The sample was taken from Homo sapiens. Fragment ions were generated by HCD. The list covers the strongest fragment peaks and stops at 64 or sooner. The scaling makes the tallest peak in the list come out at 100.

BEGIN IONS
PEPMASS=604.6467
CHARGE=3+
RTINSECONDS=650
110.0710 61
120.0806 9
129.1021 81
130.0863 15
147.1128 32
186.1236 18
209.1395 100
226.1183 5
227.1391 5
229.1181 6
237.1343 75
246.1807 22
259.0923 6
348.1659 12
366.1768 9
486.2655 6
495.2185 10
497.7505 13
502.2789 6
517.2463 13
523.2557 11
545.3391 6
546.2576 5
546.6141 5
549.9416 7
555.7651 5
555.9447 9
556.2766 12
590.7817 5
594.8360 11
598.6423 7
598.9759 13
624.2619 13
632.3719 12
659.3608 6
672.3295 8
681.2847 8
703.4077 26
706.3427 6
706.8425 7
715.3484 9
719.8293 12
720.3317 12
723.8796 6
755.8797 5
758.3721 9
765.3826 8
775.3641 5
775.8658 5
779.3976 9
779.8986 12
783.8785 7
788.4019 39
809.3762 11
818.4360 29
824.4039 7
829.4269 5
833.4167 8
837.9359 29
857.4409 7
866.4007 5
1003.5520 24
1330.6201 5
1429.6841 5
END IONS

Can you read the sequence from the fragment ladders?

Precursor m/z 604.6467, charge 3+, neutral mass 1810.918 Da.

Take water plus a proton (19.018) as the start and read the y series from the C-terminus:
y1 147.1128: +128.0950 = K
y2 246.1807: +99.0679 = V
y? 545.3391: +299.1584 = a gap that could be L/I + W
y? 632.3719: +87.0328 = S
y? 703.4077: +71.0358 = A
y? 818.4360: +115.0283 = D
y? 1003.5520: +185.1160 = a gap that could be G + K
What remains between the final y ion and the whole peptide (MH+)? 808.37 = a gap that this step does not resolve

The b series is read from the N-terminus and starts from a proton (1.007):
b2 237.1343: +236.1270 = a gap that could be H + V
b3 366.1768: +129.0425 = E
b4 495.2185: +129.0417 = E
b5 624.2619: +129.0434 = E
b6 681.2847: +57.0228 = G
b7 809.3762: +128.0915 = K
b8 866.4007: +57.0245 = G

From b 866.4007, y 818.4360 and the neutral mass: 128.10 = K

Putting the steps together: {236.1270}EEEGKGKDAS{299.1584}VK. This is not a full sequence.

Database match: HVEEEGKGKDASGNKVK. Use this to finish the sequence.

236.1270 = HV (calculated 236.127)
299.1584 = GNK (calculated 299.159)
Total: 1810.917 Da calculated, 1810.918 Da from the precursor.

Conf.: 0.99
Matched peaks:
y1 147.1128
y2 246.1807
y5 545.3391
y6 632.3719
y7 703.4077
y8 818.4360
y10 1003.5520
y10 2+ 502.2789
y12 2+ 594.8360
y13 2+ 659.3608
y14 2+ 723.8796
y15 2+ 788.4019
y16 2+ 837.9359
b2 237.1343
b3 366.1768
b4 495.2185
b5 624.2619
b6 681.2847
b7 809.3762
b8 866.4007
b9 2+ 497.7505
b11 2+ 590.7817
b14 2+ 719.8293
b15 2+ 783.8785
b16 2+ 833.4167
y1-H2O 129.1021
y1-NH3 130.0863
y15-H2O 2+ 779.3976
y16-NH3 2+ 829.4269
b3-H2O 348.1659
b10-H2O 2+ 546.2576
b15-NH3 2+ 775.3641
b16-H2O 2+ 824.4039
a2 209.1395
prec-H2O 3+ 598.6423
prec-NH3 3+ 598.9759
internal GK 186.1236
internal VE 229.1181
internal EE 259.0923
immonium H 110.0710
b14 2+ iso1 720.3317
b15-NH3 2+ iso1 775.8658
y15-H2O 2+ iso1 779.8986